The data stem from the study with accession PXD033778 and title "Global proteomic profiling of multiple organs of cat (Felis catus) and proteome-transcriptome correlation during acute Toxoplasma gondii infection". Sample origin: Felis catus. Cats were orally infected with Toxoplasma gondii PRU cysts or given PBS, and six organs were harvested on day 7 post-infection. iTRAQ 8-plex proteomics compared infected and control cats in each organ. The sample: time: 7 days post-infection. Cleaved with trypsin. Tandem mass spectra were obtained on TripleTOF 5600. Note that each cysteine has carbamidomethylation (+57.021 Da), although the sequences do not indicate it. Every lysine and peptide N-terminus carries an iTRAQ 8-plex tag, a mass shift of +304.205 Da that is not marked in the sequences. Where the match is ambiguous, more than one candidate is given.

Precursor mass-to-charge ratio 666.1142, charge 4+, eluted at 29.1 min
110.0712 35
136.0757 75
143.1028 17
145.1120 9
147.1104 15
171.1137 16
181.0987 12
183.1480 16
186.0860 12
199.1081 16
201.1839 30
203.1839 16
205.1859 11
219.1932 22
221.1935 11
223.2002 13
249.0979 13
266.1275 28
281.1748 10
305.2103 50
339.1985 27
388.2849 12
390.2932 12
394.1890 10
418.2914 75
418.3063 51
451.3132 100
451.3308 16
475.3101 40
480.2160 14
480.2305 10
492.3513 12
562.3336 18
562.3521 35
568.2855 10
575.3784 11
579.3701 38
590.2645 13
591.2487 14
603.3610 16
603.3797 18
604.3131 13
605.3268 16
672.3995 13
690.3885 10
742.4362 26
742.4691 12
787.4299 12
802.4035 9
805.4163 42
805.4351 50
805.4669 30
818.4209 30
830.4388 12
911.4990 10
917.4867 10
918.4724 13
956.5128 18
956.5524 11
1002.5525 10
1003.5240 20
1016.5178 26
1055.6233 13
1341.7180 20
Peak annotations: 451.3132 y1, 418.2914 b1, 136.0757 immonium Y, 305.2103 cleaved tag, 805.4351 b5, 475.3101 b2, 579.3701 y2, 110.0712 immonium H, 562.3521 y2-NH3, 339.1985 int(PLQ), 742.4362 y3, 1341.7180 b10, 1003.5240 b7, 603.3797 b3, 480.2160 int(HQVD), 604.3131 int(PLQHQ), 1055.6233 y6, 672.3995 b4-H2O, 186.0860 int(GQ), 390.2932 a1, 787.4299 b5-H2O, 575.3784 a3, 956.5524 y5, 690.3885 b4
Best match: LGQSDPTPLQHQVDVYQK (prob. 99%)
Molecular formula: C104[13C]14H189N31[15N]2O36
Monoisotopic mass: 2660.4383 Da
Protein match: Transketolase (TKT, A0ABI7YVR3)
Observed mass: 2660.428 Da
Order not shown by the fragments: P6-T7, P8-Q10, H11-Q12, D14-V15